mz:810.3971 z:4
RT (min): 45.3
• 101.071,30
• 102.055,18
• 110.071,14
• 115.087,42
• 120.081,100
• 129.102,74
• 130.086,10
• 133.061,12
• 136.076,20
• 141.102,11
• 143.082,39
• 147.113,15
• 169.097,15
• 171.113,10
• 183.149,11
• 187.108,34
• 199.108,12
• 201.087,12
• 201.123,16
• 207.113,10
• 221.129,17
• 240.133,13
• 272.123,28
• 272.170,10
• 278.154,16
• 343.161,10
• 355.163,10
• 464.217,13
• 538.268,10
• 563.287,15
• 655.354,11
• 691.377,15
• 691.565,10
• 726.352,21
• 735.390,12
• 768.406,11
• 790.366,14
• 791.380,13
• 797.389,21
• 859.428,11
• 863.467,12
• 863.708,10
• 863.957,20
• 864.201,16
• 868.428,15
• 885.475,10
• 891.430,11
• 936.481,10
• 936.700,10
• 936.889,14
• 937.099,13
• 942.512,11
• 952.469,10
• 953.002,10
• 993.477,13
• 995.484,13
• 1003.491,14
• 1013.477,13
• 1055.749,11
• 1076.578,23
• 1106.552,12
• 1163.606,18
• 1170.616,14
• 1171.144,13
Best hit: DVDNALHEVIQTWGHKTPEEAAAYVADMK (90%)
Modified residues: none
Chemical formula: C142H216N38O47S
Mass error: +5.9 ppm
Intensity explained: 37%
Protein match: assimilatory sulfite reductase (NADPH) (Amuc_0631, B2UPJ1)
Neutral mass: 3237.559 Da
Explained peaks:
• 101.071,30 <imm. Q>
• 102.055,18 <imm. E>
• 110.071,14 <imm. H>
• 115.087,42 <unassigned>
• 120.081,100 <unassigned>
• 129.102,74 <y1-H2O>
• 130.086,10 <y1-NH3>
• 133.061,12 <unassigned>
• 136.076,20 <imm. Y>
• 141.102,11 <unassigned>
• 143.082,39 <unassigned>
• 147.113,15 <y1>
• 169.097,15 <unassigned>
• 171.113,10 <unassigned>
• 183.149,11 <unassigned>
• 187.108,34 <a2>
• 199.108,12 <unassigned>
• 201.087,12 <unassigned>
• 201.123,16 <unassigned>
• 207.113,10 <unassigned>
• 221.129,17 <unassigned>
• 240.133,13 <unassigned>
• 272.123,28 <int. EAA>
• 272.170,10 <unassigned>
• 278.154,16 <y2>
• 343.161,10 <int. EAAA>
• 355.163,10 <y6-NH3++>
• 464.217,13 <y4>
• 538.268,10 <unassigned>
• 563.287,15 <y5>
• 655.354,11 <unassigned>
• 691.377,15 <unassigned>
• 691.565,10 <unassigned>
• 726.352,21 <y6>
• 735.390,12 <unassigned>
• 768.406,11 <unassigned>
• 790.366,14 <unassigned>
• 791.380,13 <unassigned>
• 797.389,21 <y7>
• 859.428,11 <y16++>
• 863.467,12 <unassigned>
• 863.708,10 <unassigned>
• 863.957,20 <unassigned>
• 864.201,16 <unassigned>
• 868.428,15 <y8>
• 885.475,10 <unassigned>
• 891.430,11 <unassigned>
• 936.481,10 <unassigned>
• 936.700,10 <unassigned>
• 936.889,14 <unassigned>
• 937.099,13 <unassigned>
• 942.512,11 <unassigned>
• 952.469,10 <y17++>
• 953.002,10 <unassigned>
• 993.477,13 <b9>
• 995.484,13 <unassigned>
• 1003.491,14 <unassigned>
• 1013.477,13 <unassigned>
• 1055.749,11 <unassigned>
• 1076.578,23 <unassigned>
• 1106.552,12 <b10>
• 1163.606,18 <unassigned>
• 1170.616,14 <unassigned>
• 1171.144,13 <unassigned>

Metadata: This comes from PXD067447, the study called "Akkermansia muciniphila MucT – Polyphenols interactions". Taxon: Akkermansia muciniphila ATCC BAA-835. Recorded for this sample: strain: MucT (ATCC BAA-835); material: cells; medium: basal medium; treatment: vehicle control; time: 21 h. The peptides result from digestion with trypsin. The peptide ions were fragmented by HCD; the mass spectrometer was Orbitrap Exploris 480.